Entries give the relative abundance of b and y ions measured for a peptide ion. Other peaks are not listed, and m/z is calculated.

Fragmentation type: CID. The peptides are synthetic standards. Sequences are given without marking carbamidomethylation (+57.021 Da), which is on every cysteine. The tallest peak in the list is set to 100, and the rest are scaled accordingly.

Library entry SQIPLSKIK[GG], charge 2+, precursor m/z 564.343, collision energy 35
216.098[35] b2
261.156[4] y1
329.182[32] b3
374.240[3] y2
400.255[5] y6²⁺
426.235[2] b4
456.797[12] y7²⁺
502.335[3] y3
520.827[2] y8²⁺
539.319[2] b5
589.367[3] y4
626.351[1] b6
702.451[2] y5
754.446[1] b7
799.504[100] y6
867.530[6] b8
912.588[7] y7

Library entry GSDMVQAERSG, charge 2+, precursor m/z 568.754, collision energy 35
163.071[3] y2
260.088[12] b3
319.172[30] y3
373.693[6] y7²⁺
391.128[18] b4
439.213[4] y8²⁺
448.215[28] y4
487.722[37] b9²⁺
490.197[60] b5
496.727[12] y9²⁺
519.252[57] y5
531.238[15] b10²⁺
540.243[15] y10²⁺
618.255[19] b6
647.311[100] y6
689.292[24] b7
746.379[34] y7
818.335[22] b8
877.420[4] y8
974.436[18] b9

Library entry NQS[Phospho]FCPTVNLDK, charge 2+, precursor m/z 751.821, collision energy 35
243.109[16] b2
262.140[5] y2
345.195[5] y6²⁺
375.224[9] y3
410.107[12] b3
473.737[6] y8²⁺
489.267[50] y4
547.271[3] y9²⁺
557.176[3] b4
588.335[23] y5
630.770[17] y10²⁺
689.383[18] y6
694.799[49] y11²⁺
717.206[44] b5
786.436[100] y7
814.259[2] b6
915.307[3] b7
946.466[43] y8
1014.375[8] b8
1093.535[36] y9
1128.418[4] b9
1241.502[4] b10
1260.533[20] y10
1356.529[4] b11

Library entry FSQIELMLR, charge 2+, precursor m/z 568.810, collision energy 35
175.119[6] y1
235.108[9] b2
288.203[26] y2
363.166[23] b3
419.243[40] y3
451.760[37] y7²⁺
476.250[30] b4
495.276[7] y8²⁺
532.328[48] y4
605.293[16] b5
661.370[100] y5
718.377[17] b6
774.454[85] y6
849.417[15] b7
902.513[26] y7
962.502[11] b8
989.545[9] y8

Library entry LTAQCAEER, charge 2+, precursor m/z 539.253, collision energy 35
175.119[6] y1
215.139[23] b2
286.176[2] b3
304.162[20] y2
396.669[16] y6²⁺
414.235[21] b4
432.187[68] y7²⁺
433.204[20] y3
482.711[33] y8²⁺
504.241[33] y4
574.265[8] b5
645.302[5] b6
664.272[86] y5
774.345[9] b7
792.331[38] y6
863.368[100] y7
903.388[8] b8
964.415[9] y8

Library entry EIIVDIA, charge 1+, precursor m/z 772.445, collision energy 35
356.218[4] b3
417.234[4] y4
455.286[6] b4
530.318[3] y5
570.313[31] b5
683.397[100] b6

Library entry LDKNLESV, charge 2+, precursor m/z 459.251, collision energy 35
205.118[69] y2
229.118[24] b2
334.161[11] y3
345.195[4] y6²⁺
357.213[11] b3
400.711[51] b7²⁺
402.709[2] y7²⁺
447.245[3] y4
471.256[5] b4
561.288[13] y5
584.340[27] b5
689.383[55] y6
713.383[100] b6
800.415[39] b7
804.410[21] y7

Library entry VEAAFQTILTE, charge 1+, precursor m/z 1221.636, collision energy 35
518.261[2] b5
646.320[14] b6
704.383[8] y6
747.367[17] b7
851.451[6] y7
860.451[100] b8
922.488[3] y8
973.535[91] b9
993.525[5] y9
1074.583[61] b10

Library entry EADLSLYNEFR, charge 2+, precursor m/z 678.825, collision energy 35
316.114[9] b3
322.187[20] y2
429.198[11] b4
451.230[15] y3
516.230[13] b5
521.272[3] y8²⁺
565.273[53] y4
578.785[4] y9²⁺
629.314[20] b6
728.336[100] y5
792.377[12] b7
841.420[55] y6
906.420[3] b8
928.452[86] y7
1035.463[6] b9
1041.536[9] y8
1156.563[10] y9
1182.531[3] b10

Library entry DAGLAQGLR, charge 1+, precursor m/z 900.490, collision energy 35
544.320[1] y5
613.294[1] b7
714.426[3] y7
726.378[1] b8
785.463[100] y8